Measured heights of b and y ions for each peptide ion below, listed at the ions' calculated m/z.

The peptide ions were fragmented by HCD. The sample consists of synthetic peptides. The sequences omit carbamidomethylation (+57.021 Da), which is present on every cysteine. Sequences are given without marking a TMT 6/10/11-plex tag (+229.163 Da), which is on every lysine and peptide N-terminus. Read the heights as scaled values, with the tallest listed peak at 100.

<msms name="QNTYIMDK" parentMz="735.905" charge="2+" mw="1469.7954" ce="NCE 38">
<mz>358.2288 376.2757 472.2717 491.3027 573.3194 622.3431 735.4272 849.4668 898.4905 980.5073 999.5382 1095.5342 1113.5812</mz>
<intensity>28 100 18 13 21 25 47 16 9 6 8 17 13</intensity>
<label>"b1" "y1" "b2" "y2" "b3" "y3" "y4" "b5" "y5" "b6" "y6" "b7" "y7"</label>
</msms>

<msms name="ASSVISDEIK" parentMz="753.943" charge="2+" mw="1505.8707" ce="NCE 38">
<mz>301.2073 376.2757 388.2393 475.2714 489.3598 574.3398 618.4024 687.4238 733.4293 774.4559 820.4614 889.4828 933.5454 1018.5255 1032.6139 1119.6459 1131.6095 1206.6779</mz>
<intensity>56 100 38 70 46 93 73 52 19 16 51 58 27 34 8 9 14 14</intensity>
<label>"b1" "y1" "b2" "b3" "y2" "b4" "y3" "b5" "y4" "b6" "y5" "b7" "y6" "b8" "y7" "y8" "b9" "y9"</label>
</msms>

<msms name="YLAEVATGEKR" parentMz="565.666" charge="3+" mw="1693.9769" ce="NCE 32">
<mz>175.1190 266.6920 359.7241 393.2336 410.2479 445.7665 495.3007 506.3176 532.3768 559.8220 577.3547 595.3406 651.8826 706.3973 718.4409 760.9399 805.4657 819.4886 876.5028 890.5257 1163.6146</mz>
<intensity>37 100 11 32 11 5 95 16 11 5 21 26 63 95 5 47 32 5 21 11 21</intensity>
<label>"y1" "y2²⁺" "y4²⁺" "b1" "y5²⁺" "y6²⁺" "y7²⁺" "b2" "y2" "y8²⁺" "b3" "y9²⁺" "y10²⁺" "b4" "y4" "b10²⁺" "b5" "y5" "b6" "y6" "b9"</label>
</msms>

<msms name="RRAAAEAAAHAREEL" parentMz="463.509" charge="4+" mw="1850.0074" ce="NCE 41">
<mz>132.1019 252.4994 271.6898 295.5136 319.1927 342.7270 342.8717 377.6957 378.2455 386.2713 412.2371 435.9161 442.7668 478.2854 487.9498 513.8040 546.2882 549.3225 573.9782 617.3253 617.8519 653.3705 754.3842 825.4213 896.4584</mz>
<intensity>11 1 3 14 11 3 3 29 11 3 3 2 100 72 3 78 13 40 3 78 5 4 26 9 3</intensity>
<label>"y1" "b5³⁺" "b2²⁺" "b6³⁺" "b7³⁺" "b4²⁺" "b8³⁺" "y6²⁺" "b5²⁺" "b1" "b10³⁺" "b11³⁺" "b6²⁺" "b7²⁺" "b12³⁺" "b8²⁺" "y4" "b9²⁺" "b14³⁺" "y5" "b10²⁺" "b11²⁺" "y6" "y7" "y8"</label>
</msms>

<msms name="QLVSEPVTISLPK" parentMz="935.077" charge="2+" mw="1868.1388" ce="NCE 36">
<mz>358.2288 376.2757 471.3128 473.3285 570.3813 586.4125 657.4133 673.4446 786.4559 883.5087 887.5764 982.5771 1083.6975 1196.7089 1283.7408 1299.7721</mz>
<intensity>31 26 36 100 30 12 19 17 41 6 6 11 25 6 10 8</intensity>
<label>"b1" "y1" "b2" "y2" "b3" "y3" "b4" "y4" "b5" "b6" "y6" "b7" "y8" "b9" "b10" "y10"</label>
</msms>

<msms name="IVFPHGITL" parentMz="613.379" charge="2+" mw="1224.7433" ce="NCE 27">
<mz>233.1496 343.2543 403.2551 412.2550 440.7657 442.3227 497.3078 540.3140 547.8316 589.3911 637.3668 686.4438 823.5027</mz>
<intensity>8 2 2 22 100 2 78 1 36 11 3 2 5</intensity>
<label>"y2" "b1" "y4" "b5²⁺" "b6²⁺" "b2" "b7²⁺" "y5" "b8²⁺" "b3" "y6" "b4" "b5"</label>
</msms>

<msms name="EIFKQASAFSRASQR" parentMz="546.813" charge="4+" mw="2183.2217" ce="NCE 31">
<mz>175.1190 359.2128 390.2096 426.2278 461.2467 472.2969 488.8152 522.6285 540.7809 552.8445 571.6513 575.3347 588.3631 604.8102 609.3460 628.0244 631.8791 667.3976 670.7106 740.9318</mz>
<intensity>100 27 9 36 45 27 73 9 27 45 27 27 36 9 55 9 55 64 91 18</intensity>
<label>"y1" "b1" "y3" "y7²⁺" "y4" "b2" "b4²⁺" "y12³⁺" "y10²⁺" "b5²⁺" "y13³⁺" "b11³⁺" "b6²⁺" "y11²⁺" "y14³⁺" "b13³⁺" "b7²⁺" "b8²⁺" "b14³⁺" "b9²⁺"</label>
</msms>

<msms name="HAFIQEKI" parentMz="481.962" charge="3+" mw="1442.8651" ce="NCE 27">
<mz>132.1019 219.6367 293.1710 349.7130 367.2291 373.7341 413.7423 438.2662 478.2636 489.3598 585.3347 618.4024 656.8925 698.4187 746.4610</mz>
<intensity>3 16 8 7 3 2 7 100 5 13 26 18 3 11 13</intensity>
<label>"y1" "b2²⁺" "b3²⁺" "b4²⁺" "b1" "y4²⁺" "b5²⁺" "b2" "b6²⁺" "y2" "b3" "y3" "b7²⁺" "b4" "y4"</label>
</msms>

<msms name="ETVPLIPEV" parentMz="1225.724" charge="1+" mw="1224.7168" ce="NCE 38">
<mz>247.1288 344.1816 359.2128 457.2657 460.2605 559.3289 656.3817 769.4657 882.5498</mz>
<intensity>1 17 35 1 100 95 26 47 6</intensity>
<label>"y2" "y3" "b1" "y4" "b2" "b3" "b4" "b5" "b6"</label>
</msms>

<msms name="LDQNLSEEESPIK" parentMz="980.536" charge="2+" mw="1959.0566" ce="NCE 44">
<mz>343.2543 376.2757 458.2812 489.3598 586.3398 586.4125 673.4446 700.3827 802.4872 813.4668 900.4988 931.5298 1029.5414 1147.6044 1158.5840 1287.6266</mz>
<intensity>34 77 100 6 17 28 14 38 3 11 7 2 6 1 6 3</intensity>
<label>"b1" "y1" "b2" "y2" "b3" "y3" "y4" "b4" "y5" "b5" "b6" "y6" "b7" "y8" "b8" "b9"</label>
</msms>

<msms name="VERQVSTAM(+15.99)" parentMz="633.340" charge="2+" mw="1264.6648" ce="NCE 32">
<mz>166.0532 237.0903 329.2386 338.1380 371.7241 421.2583 425.1701 458.2812 464.7743 515.2982 550.8167 614.3823 808.3982 841.5093 928.5413 937.4407 1029.5890 1100.6261</mz>
<intensity>61 26 11 8 10 15 4 17 15 49 100 15 9 13 12 11 11 21</intensity>
<label>"y1" "y2" "b1" "y3" "b4²⁺" "b5²⁺" "y4" "b2" "b6²⁺" "b7²⁺" "b8²⁺" "b3" "y7" "b5" "b6" "y8" "b7" "b8"</label>
</msms>

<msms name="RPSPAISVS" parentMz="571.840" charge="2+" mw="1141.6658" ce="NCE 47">
<mz>106.0499 205.1183 334.2081 369.7266 386.2713 426.2687 469.7847 570.3561 660.3563 667.4089 738.4460 851.5300 938.5621</mz>
<intensity>5 10 17 100 35 22 24 3 5 10 61 7 8</intensity>
<label>"y1" "y2" "b4²⁺" "b5²⁺" "b1" "b6²⁺" "b7²⁺" "b3" "y7" "b4" "b5" "b6" "b7"</label>
</msms>